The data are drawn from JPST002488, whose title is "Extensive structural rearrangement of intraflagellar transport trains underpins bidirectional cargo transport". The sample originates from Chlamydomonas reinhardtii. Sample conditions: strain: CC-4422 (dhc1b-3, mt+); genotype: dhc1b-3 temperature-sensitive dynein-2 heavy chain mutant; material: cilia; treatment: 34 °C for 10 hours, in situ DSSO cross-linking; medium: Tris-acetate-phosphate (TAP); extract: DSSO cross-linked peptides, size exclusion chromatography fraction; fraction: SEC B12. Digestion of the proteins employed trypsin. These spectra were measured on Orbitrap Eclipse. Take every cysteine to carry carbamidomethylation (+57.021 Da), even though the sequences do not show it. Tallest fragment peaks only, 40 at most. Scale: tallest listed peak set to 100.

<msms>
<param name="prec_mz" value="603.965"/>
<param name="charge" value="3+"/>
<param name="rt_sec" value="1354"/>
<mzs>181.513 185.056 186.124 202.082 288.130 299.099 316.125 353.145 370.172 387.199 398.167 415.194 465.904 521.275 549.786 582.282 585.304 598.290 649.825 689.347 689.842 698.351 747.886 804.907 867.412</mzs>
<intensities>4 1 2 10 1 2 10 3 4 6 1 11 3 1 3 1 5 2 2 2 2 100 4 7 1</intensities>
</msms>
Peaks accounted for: y10²⁺ 521.28; y11²⁺ 549.79; y12²⁺ 585.30; y13²⁺ 649.83; y14²⁺ 698.35; y15²⁺ 747.89; y16²⁺ 804.91; b2 202.08; b3 316.13; b4 415.19; y14-H2O²⁺ 689.35; y14-NH3²⁺ 689.84; b2-NH3 185.06; b3-NH3 299.10; b4-NH3 398.17; a3 288.13; a4 387.20; prec-NH3³⁺ 598.29
Suggested sequence: SNNVPEAGPGSPTSPSRR (strong)
Elemental formula: C73H120N26O28 | Matched intensity: 91% | Bond coverage: 7 of 17 | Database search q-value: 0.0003 | Protein match: Uncharacterized protein (CHLRE_17g714700v5, A0A2K3CPW8) | Location: 27-44 | Taxon: Chlamydomonas reinhardtii